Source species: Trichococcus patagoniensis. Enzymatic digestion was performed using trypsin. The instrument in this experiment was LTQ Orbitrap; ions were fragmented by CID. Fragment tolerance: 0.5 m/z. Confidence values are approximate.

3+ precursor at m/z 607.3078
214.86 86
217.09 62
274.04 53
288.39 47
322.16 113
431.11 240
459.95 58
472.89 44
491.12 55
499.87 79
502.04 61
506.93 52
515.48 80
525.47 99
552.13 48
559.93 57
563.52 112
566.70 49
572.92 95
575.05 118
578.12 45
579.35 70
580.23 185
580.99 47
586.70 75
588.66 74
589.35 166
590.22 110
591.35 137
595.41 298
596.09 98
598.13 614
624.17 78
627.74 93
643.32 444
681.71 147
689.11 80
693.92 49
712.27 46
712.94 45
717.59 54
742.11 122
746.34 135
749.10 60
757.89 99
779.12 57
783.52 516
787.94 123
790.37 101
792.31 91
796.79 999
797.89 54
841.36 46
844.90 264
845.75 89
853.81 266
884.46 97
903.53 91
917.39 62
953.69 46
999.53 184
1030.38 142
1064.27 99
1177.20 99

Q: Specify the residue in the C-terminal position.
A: The residue is arginine (R).

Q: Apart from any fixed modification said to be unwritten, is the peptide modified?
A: No, nothing to report.

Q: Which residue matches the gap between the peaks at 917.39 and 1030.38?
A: The two peaks differ by 112.99; this matches leucine or isoleucine (L/I), residue mass 113.08.

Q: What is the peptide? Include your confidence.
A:
1) INTEDESKIFPEEIR | almost certain, 99%

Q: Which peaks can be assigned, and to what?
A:
ion	m/z
y5++	322.16
y9++	559.93
b10-H2O++	580.23
b10++	589.35
y10++	624.17
y5	643.32
y11++	681.71
y12++	746.34
b13-H2O++	757.89
y13-H2O++	787.94
y6	790.37
y13++	796.79
y14-H2O++	844.90
y14++	853.81
y7	903.53
b8	917.39
b9	1030.38

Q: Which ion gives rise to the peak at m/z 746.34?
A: The peak at m/z 746.34 is assigned to y12++, which represents the last 12 residues (EDESKIFPEEIR), charge 2+.

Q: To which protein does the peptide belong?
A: Fructose-1,6-bisphosphatase class 3 (fbp, A0A2T5IN67), residues 290 to 304.

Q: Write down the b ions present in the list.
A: b8, b9 and b10.

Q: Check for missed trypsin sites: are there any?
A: It contains 1, located after K8.